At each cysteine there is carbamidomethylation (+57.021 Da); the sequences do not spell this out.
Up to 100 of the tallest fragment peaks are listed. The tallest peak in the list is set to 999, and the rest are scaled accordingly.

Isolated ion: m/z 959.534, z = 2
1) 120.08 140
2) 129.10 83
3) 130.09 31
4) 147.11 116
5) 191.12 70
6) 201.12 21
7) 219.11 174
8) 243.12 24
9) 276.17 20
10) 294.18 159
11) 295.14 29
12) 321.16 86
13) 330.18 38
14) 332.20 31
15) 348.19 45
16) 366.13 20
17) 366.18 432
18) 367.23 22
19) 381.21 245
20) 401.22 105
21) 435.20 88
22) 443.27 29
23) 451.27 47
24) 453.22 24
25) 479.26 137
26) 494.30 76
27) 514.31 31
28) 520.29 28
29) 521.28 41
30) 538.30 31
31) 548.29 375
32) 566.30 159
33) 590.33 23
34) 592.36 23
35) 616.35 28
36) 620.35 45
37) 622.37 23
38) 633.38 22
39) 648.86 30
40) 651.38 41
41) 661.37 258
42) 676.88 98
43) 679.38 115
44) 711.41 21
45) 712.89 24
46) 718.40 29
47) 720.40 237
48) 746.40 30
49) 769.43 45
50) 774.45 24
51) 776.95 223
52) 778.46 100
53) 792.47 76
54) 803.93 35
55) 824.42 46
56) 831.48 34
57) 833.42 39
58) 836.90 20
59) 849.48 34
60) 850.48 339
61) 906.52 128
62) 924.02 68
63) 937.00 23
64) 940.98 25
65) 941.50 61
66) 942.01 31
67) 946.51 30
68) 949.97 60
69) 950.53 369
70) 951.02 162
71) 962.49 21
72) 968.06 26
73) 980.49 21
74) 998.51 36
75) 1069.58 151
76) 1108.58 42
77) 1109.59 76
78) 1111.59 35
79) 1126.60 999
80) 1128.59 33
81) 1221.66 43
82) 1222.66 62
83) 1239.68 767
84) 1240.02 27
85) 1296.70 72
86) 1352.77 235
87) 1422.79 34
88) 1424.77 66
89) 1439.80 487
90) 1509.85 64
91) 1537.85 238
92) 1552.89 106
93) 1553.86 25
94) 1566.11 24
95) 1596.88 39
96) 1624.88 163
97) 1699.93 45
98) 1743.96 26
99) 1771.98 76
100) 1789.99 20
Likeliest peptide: AFFLSILGYQRQLSFK (0.99)
PTMs: none; Elemental formula: C93H140N22O22; Share of listed intensity explained: 84%; Bond coverage: 15 of 15; Residues whose order the peaks leave open: none
Peak identities: 147.11 = y1+, 294.18 = y2+, 381.21 = y3+, 494.30 = y4+, 778.46 = y6+, 906.52 = y7+, 1069.58 = y8+, 1126.60 = y9+, 1239.68 = y10+, 620.35 = y10++, 1352.77 = y11+, 676.88 = y11++, 1439.80 = y12+, 720.40 = y12++, 1552.89 = y13+, 776.95 = y13++, 850.48 = y14++, 924.02 = y15++, 219.11 = b2+, 366.18 = b3+, 479.26 = b4+, 566.30 = b5+, 679.38 = b6+, 792.47 = b7+, 849.48 = b8+, 1296.70 = b11+, 648.86 = b11++, 1424.77 = b12+, 712.89 = b12++, 1537.85 = b13+, 769.43 = b13++, 1624.88 = b14+, 129.10 = y1-H2O+, 130.09 = y1-NH3+, 276.17 = y2-H2O+, 1108.58 = y9-H2O+, 1221.66 = y10-H2O+, 1222.66 = y10-NH3+, 1422.79 = y12-NH3+, 548.29 = b5-H2O+, 661.37 = b6-H2O+, 774.45 = b7-H2O+, 831.48 = b8-H2O+, 803.93 = b14-H2O++, 191.12 = a2+, 451.27 = a4+, 538.30 = a5+, 651.38 = a6+, 1509.85 = a13+, 950.53 = prec-H2O++, 951.02 = prec-NH3++, 201.12 = int(LS), 295.14 = int(FF), 330.18 = int(FLS-H2O), 348.19 = int(FLS), 120.08 = imm. F

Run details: The sample: run type: standard. Precursor fragmentation: HCD. Material: synthetic peptides.